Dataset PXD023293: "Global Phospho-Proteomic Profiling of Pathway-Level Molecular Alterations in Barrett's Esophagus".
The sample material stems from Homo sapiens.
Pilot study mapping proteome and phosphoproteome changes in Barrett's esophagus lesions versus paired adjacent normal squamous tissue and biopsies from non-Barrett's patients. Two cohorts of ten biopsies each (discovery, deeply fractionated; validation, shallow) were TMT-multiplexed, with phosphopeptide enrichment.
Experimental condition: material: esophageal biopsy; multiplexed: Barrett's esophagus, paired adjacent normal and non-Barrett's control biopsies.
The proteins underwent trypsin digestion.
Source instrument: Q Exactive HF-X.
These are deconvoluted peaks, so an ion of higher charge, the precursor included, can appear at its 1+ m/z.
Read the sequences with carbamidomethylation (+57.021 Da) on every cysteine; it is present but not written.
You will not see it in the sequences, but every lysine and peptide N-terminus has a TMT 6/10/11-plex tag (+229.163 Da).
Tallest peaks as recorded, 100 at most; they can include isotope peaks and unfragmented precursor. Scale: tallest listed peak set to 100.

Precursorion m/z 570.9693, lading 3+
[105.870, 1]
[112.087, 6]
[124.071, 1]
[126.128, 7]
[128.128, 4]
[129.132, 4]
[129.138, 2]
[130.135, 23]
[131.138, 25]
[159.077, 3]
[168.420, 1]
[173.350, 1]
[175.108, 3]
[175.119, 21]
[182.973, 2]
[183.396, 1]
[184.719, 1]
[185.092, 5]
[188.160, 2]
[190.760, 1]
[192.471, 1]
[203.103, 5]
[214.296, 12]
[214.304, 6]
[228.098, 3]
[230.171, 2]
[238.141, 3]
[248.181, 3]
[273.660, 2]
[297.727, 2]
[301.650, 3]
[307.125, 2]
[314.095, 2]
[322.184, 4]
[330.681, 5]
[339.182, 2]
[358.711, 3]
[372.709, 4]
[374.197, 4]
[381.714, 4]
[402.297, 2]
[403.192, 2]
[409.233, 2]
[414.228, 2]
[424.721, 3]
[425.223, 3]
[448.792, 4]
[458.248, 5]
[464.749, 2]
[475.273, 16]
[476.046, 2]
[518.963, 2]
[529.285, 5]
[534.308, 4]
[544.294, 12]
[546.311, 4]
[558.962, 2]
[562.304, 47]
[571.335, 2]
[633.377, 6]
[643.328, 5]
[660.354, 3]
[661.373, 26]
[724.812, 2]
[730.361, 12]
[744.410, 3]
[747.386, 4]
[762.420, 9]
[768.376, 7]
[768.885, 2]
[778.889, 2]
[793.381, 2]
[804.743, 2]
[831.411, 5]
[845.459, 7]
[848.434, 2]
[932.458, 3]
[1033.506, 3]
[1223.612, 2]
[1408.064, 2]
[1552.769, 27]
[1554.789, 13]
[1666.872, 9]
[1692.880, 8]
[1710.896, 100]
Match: SSASVTTTSNASGRR - 0.99
Elemental formula: C64[13C]4H120N23[15N]O27
Theoretical neutral mass: 1709.8859 Da
Share of listed intensity explained: 71%
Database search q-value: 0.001
Precursor neutral mass: 1709.886 Da
Specificity: one end was not made by the enzyme
Residues the ladder does not order: S1-A3, S12-R14
Peak identities: 112.087 (imm(R-17)), 126.128 (tag reporter), 128.128 (tag reporter), 129.132 (tag reporter), 129.138 (tag reporter), 130.135 (tag reporter), 131.138 (tag reporter), 159.077 (internal-SA), 175.108 (internal-TT-28), 175.119 (y1), 185.092 (internal-TT-18), 203.103 (internal-TT), 230.171 (cleaved tag), 238.141 (y4^2), 273.660 (y5^2), 330.681 (y6^2), 374.197 (y7^2), 424.721 (y8^2), 458.248 (y4-17), 475.273 (b3), 529.285 (y5-17), 534.308 (a4), 544.294 (b4-18), 546.311 (y5), 562.304 (b4), 633.377 (a5), 643.328 (y6-17), 660.354 (y6), 661.373 (b5), 730.361 (y7-17), 744.410 (b6-18), 747.386 (y7), 762.420 (b6), 831.411 (y8-17), 845.459 (b7-18), 848.434 (y8), 932.458 (y9-17), 1033.506 (y10-17), 1710.896 (precursor)